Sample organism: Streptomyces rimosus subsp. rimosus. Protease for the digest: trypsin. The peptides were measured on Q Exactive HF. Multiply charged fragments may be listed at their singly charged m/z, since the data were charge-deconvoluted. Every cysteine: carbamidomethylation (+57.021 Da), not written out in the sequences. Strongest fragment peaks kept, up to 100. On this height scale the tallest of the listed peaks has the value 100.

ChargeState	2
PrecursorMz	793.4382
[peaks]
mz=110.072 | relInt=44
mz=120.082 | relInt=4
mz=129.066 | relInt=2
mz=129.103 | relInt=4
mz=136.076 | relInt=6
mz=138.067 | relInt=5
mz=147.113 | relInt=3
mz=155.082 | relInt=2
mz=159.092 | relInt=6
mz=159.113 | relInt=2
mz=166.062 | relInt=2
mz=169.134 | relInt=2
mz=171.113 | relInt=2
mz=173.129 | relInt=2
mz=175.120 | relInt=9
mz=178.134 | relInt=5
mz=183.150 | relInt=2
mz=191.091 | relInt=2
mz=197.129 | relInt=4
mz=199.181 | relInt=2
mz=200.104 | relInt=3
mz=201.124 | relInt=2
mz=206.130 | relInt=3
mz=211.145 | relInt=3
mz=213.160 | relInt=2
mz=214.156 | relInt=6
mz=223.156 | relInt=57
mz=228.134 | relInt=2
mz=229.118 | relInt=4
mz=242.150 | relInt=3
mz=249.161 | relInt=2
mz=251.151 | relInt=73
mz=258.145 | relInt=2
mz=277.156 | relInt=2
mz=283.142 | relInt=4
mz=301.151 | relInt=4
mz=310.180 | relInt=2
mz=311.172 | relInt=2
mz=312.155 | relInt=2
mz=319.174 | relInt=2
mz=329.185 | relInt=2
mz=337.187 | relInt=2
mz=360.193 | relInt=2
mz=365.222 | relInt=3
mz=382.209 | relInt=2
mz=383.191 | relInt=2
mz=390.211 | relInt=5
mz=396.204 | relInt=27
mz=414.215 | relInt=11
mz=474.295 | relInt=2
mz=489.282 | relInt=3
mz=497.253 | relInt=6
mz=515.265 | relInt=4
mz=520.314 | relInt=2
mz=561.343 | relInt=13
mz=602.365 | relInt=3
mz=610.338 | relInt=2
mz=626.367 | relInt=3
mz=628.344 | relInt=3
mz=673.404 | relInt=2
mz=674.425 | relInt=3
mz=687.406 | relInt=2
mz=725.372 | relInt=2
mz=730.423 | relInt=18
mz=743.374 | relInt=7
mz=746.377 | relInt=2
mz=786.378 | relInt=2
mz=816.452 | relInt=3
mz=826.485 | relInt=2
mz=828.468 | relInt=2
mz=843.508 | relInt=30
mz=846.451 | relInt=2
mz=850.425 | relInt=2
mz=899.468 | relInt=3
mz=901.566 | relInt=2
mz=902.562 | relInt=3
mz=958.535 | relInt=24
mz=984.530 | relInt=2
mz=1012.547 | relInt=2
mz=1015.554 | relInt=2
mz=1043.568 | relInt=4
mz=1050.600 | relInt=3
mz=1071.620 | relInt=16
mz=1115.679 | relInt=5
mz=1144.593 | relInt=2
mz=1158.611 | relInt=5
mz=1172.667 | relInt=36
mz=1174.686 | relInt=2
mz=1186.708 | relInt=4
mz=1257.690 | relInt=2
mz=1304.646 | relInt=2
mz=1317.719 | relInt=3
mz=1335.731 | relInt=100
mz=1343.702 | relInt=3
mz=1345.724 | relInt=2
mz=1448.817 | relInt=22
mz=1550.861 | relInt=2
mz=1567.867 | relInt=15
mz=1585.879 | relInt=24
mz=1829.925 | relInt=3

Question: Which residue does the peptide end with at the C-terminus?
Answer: That is arginine (R).

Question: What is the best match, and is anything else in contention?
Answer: {"HLYTLDLGALVAGSR": 0.99}

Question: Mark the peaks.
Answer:
110.072: imm(H)
129.066: internal-GA
136.076: imm(Y)
171.113: internal-LG
175.120: y1
201.124: internal-LD-CO
213.160: internal-LV
223.156: a2
228.134: internal-VAG
229.118: internal-LD
242.150: internal-LGA
249.161: internal-LY-CO
251.151: b2
277.156: internal-LY
319.174: y3
390.211: y4
396.204: b3-H2O
414.215: b3
489.282: y5
497.253: b4-H2O
515.265: b4
602.365: y6
610.338: b5-H2O
628.344: b5
673.404: y7
725.372: b6-H2O
730.423: y8
743.374: b6
826.485: y9-NH3
843.508: y9
958.535: y10
1071.620: y11
1172.667: y12
1317.719: y13-H2O
1335.731: y13
1448.817: y14
1585.879: p

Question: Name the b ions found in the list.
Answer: b2, b3, b4, b5 and b6.